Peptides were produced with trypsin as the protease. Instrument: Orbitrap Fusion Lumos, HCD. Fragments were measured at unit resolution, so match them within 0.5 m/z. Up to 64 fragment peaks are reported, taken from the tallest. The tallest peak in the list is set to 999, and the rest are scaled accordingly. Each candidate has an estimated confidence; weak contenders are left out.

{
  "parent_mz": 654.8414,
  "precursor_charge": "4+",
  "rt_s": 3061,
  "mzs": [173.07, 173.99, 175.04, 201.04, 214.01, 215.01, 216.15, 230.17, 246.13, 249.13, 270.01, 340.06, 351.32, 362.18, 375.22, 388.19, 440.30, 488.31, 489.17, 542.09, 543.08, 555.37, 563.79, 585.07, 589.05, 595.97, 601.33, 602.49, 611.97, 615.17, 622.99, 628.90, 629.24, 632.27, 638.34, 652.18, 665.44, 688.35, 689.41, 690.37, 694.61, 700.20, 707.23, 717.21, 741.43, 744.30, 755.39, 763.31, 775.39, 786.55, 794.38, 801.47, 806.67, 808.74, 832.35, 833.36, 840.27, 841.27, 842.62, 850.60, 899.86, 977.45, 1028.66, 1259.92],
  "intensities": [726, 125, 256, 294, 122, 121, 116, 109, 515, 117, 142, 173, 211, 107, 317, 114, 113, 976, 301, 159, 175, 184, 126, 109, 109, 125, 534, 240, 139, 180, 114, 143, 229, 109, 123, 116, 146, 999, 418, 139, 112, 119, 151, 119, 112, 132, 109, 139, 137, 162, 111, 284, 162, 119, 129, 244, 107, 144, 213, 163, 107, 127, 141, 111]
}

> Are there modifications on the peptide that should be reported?
No, nothing to report.

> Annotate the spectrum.
* 175.04 = y1+ +R
* 246.13 = y2+ +A
* 375.22 = y3+ +E
* 488.31 = y4+ +L
* 601.33 = y5+ +L
* 688.35 = y6+ +S
* 801.47 = y7+ +L
* 694.61 = y12++
* 595.97 = y15+++ +FIH
* 201.04 = b2+ +VT
* 832.35 = b7+
* 615.17 = b10++ +FIH
* 744.30 = b12++ +KE
* 440.30 = b4-H2O+
* 173.07 = a2+
* 763.31 = y13++ or y19+++
* 489.17 = y4+ M+1
* 602.49 = y5+ M+1
* 689.41 = y6+ M+1

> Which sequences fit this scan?
VTKEMNEFIHKEQNSLSLLEAR 99%

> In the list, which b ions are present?
b2, b7, b10 and b12.

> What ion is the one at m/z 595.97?
m/z 595.97: y15+++, the last 15 residues (FIHKEQNSLSLLEAR), charge 3+.

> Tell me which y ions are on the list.
y1, y2, y3, y4, y5, y6, y7, y12 and y15.